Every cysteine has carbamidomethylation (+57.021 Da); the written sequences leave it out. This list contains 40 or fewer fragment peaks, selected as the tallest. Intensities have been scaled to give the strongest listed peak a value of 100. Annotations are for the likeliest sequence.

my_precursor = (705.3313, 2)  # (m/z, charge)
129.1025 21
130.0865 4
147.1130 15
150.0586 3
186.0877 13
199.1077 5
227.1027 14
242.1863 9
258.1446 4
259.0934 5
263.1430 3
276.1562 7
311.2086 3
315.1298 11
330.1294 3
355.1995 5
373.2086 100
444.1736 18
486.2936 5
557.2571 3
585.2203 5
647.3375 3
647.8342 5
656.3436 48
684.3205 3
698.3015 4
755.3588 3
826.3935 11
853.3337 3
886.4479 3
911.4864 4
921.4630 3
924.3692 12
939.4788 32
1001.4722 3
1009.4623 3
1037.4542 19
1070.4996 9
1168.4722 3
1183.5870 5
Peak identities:
| m/z | ion |
|---|---|
| 147.1130 | y(1) |
| 276.1562 | y(2) |
| 373.2086 | y(3) |
| 486.2936 | y(4) |
| 886.4479 | y(8) |
| 1001.4722 | y(9) |
| 1168.4722 | y(10) |
| 242.1863 | b(2) |
| 853.3337 | b(7) |
| 924.3692 | b(8) |
| 1037.4542 | b(9) |
| 129.1025 | y(1)-18 |
| 130.0865 | y(1)-17 |
| 258.1446 | y(2)-18 |
| 355.1995 | y(3)-18 |
| 1070.4996 | y(10)-98 |
| 1183.5870 | y(11)-98 |
| 311.2086 | b(3)-98 |
| 684.3205 | b(6)-98 |
| 755.3588 | b(7)-98 |
| 826.3935 | b(8)-98 |
| 939.4788 | b(9)-98 |
| 1009.4623 | a(9) |
| 656.3436 | precursor-98^2 |
| 199.1077 | internal-PE-28 |
| 227.1027 | internal-PE |
| 259.0934 | internal-EE |
| 330.1294 | internal-EEA |
Putative peptide: KLS(ph)DEEAAIPEK (confidence 99%)
Modifications: phosphorylation on S3
Calculated mass: 1408.6487 Da
Precursor error: -0.5 ppm
Intensity explained: 83%
Neutral mass: 1408.648 Da
Order not shown by the fragments: K1-L2, E5-A7

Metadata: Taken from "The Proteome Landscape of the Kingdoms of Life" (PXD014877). Proteolytic enzyme: trypsin. Precursors were fragmented using HCD; instrument: Q Exactive.